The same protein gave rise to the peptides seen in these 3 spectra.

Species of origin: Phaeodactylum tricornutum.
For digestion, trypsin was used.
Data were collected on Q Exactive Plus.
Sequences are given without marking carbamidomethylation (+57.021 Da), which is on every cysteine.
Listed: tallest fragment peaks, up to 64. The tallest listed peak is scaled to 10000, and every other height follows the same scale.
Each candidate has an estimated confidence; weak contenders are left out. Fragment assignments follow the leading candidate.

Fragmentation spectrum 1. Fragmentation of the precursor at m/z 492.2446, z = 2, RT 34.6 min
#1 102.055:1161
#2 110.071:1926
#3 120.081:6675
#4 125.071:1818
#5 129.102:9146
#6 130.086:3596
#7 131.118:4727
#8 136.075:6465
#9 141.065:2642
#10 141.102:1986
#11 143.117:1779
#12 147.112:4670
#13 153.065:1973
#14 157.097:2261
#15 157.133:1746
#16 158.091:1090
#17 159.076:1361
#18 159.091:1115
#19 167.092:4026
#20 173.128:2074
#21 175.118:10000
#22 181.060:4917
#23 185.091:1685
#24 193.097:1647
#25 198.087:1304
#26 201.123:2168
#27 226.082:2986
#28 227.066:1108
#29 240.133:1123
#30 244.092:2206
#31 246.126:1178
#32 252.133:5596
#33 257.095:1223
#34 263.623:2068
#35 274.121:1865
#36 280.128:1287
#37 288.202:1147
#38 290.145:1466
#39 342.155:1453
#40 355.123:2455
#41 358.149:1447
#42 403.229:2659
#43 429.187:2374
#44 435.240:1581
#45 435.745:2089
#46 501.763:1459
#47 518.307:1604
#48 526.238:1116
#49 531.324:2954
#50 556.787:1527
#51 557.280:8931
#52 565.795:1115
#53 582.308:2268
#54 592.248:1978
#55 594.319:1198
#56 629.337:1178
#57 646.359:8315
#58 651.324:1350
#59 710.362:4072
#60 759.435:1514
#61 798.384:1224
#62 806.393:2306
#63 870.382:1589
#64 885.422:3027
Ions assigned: 175.118 y1 | 288.202 y2 | 435.240 y3 | 582.308 y4 | 710.362 y5 | 274.121 b2 | 158.091 y1-NH3 | 518.307 y4-CH4SO | 806.393 y6-CH4SO | 246.126 a2 | 120.081 imm(F)
First choice: LCQFM[+15.9949]LR [confident, 99%]

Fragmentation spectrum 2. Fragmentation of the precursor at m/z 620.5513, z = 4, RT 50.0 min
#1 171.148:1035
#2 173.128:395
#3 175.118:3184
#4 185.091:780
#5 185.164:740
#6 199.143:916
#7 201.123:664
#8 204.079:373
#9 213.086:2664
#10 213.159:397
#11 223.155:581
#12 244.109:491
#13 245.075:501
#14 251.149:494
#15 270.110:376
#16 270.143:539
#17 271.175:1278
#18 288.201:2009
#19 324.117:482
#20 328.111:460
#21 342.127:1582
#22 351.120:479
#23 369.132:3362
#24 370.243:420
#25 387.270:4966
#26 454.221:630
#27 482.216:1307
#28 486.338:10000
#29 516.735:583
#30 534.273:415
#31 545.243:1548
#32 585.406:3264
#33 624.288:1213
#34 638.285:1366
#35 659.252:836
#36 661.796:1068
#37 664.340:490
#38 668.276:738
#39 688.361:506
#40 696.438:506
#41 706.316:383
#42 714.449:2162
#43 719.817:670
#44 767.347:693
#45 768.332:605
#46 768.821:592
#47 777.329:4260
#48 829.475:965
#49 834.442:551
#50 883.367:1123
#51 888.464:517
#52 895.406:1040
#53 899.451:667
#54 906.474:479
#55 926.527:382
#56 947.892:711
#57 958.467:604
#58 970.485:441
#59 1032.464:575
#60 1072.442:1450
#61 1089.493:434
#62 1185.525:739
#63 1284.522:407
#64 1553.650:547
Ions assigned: 175.118 y1 | 288.201 y2 | 387.270 y3 | 486.338 y4 | 585.406 y5 | 714.449 y6 | 829.475 y7 | 926.527 y8 | 369.132 b3 | 482.216 b4 | 668.276 b6 | 767.347 b7 | 895.406 b8 | 1032.464 b9 | 516.735 b9++ | 1089.493 b10 | 545.243 b10++ | 638.285 b11++ | 719.817 b12++ | 1553.650 b13 | 777.329 b13++ | 883.367 b15++ | 947.892 b16++ | 271.175 y2-NH3 | 370.243 y3-NH3 | 696.438 y6-H2O | 351.120 b3-H2O | 768.332 b13-H2O++ | 768.821 b13-NH3++ | 204.079 a2 | 454.221 a4 | 171.148 int VV-CO | 185.091 int DP-CO | 185.164 int VL-CO | 199.143 int VV | 213.086 int DP | 213.159 int VL | 223.155 int HI-CO | 244.109 int GW | 245.075 int DE | 251.149 int HI | 324.117 int PDE-H2O | 328.111 int DPD | 342.127 int PDE
First choice: CAHIGEVQHGWYDPDEVVVLR [confident, 99%]

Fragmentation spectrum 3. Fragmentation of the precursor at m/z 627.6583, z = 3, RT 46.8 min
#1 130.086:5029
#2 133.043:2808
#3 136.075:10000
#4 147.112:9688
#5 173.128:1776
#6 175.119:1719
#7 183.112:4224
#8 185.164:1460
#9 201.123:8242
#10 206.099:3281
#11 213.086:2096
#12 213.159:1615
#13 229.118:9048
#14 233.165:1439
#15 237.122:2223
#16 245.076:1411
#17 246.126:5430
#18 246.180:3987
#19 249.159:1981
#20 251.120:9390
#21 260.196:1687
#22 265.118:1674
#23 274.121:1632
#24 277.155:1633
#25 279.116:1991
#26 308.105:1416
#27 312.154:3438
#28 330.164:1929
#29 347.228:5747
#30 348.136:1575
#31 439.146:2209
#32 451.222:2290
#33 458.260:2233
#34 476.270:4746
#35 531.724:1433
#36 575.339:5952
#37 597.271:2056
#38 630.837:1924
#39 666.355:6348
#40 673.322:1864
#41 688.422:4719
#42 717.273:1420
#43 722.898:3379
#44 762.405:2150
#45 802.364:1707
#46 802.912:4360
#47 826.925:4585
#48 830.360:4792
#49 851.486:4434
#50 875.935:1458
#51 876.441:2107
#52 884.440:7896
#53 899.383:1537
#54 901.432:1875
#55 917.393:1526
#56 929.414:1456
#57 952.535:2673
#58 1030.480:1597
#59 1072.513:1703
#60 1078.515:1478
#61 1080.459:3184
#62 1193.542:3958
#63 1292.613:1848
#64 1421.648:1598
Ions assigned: 147.112 y1 | 246.180 y2 | 347.228 y3 | 476.270 y4 | 575.339 y5 | 688.422 y6 | 851.486 y7 | 952.535 y8 | 762.405 y13++ | 826.925 y14++ | 884.440 y15++ | 229.118 b2 | 830.360 b7 | 1030.480 b9 | 1193.542 b10 | 597.271 b10++ | 130.086 y1-NH3 | 458.260 y4-H2O | 201.123 a2 | 330.164 a3 | 802.364 a7 | 185.164 int LV-CO | 213.159 int LV | 237.122 int TY-CO | 245.076 int DE | 249.159 int YL-CO | 265.118 int TY | 277.155 int YL | 136.075 imm(Y)
First choice: IDESDRNVTYLVETVK [confident, 99%]

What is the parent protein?
Aminoacyl-transfer RNA synthetases class-II family profile domain-containing protein (PHATRDRAFT_44902, B7FW24).

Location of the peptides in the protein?
IDESDRNVTYLVETVK (149-164), LCQFMLR (327-333), CAHIGEVQHGWYDPDEVVVLR (334-354).

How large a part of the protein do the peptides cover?
44 of 382 amino acid residues (12%).